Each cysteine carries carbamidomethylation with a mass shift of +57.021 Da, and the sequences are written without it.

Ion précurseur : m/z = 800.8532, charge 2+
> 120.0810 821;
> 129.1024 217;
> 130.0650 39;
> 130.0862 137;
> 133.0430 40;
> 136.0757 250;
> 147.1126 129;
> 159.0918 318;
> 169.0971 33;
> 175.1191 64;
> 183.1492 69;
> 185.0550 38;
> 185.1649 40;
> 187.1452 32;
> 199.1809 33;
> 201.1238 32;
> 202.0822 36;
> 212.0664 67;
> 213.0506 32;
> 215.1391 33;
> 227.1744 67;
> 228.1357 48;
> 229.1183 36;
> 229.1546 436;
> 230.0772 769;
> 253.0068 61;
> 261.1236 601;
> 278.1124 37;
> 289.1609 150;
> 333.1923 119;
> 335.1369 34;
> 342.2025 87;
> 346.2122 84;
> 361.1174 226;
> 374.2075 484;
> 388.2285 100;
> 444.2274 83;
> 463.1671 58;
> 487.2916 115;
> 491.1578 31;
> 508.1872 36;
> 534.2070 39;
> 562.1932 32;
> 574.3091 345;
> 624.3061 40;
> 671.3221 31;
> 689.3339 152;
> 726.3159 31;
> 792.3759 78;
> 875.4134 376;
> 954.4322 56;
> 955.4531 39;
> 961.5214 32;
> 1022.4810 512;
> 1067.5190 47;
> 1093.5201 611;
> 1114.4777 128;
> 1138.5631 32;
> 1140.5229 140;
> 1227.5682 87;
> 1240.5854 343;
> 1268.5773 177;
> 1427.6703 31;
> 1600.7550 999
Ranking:
1) DNMFAFWDWVGGR	99%
Mods: none
Formula: C75H97N19O19S
Theoretical neutral mass: 1599.6929 Da
Cleavages seen: 10 of 12
From protein: Glucose-6-phosphate isomerase (NEMVEDRAFT_v1g189712, A7SGU1)
Position in protein: 261-273
Organism: Nematostella vectensis
Observed mass: 1599.692 Da
What each peak is: imm. F 120.0810, imm. W 159.0918, y1 175.1191, a2 202.0822, b2-H2O 212.0664, b2-NH3 213.0506, b2 230.0772, y3 289.1609, b3 361.1174, y4 388.2285, b4-NH3 491.1578, b4 508.1872, b5-NH3 562.1932, y5 574.3091, y6-H2O 671.3221, y6 689.3339, y7 875.4134, y8 1022.4810, y9 1093.5201, y10 1240.5854

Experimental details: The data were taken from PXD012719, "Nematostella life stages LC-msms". The sample was obtained from Nematostella vectensis. enzyme=trypsin. The spectra were recorded on Q Exactive. Fragments with a clear isotope pattern were recalculated as singly charged ions.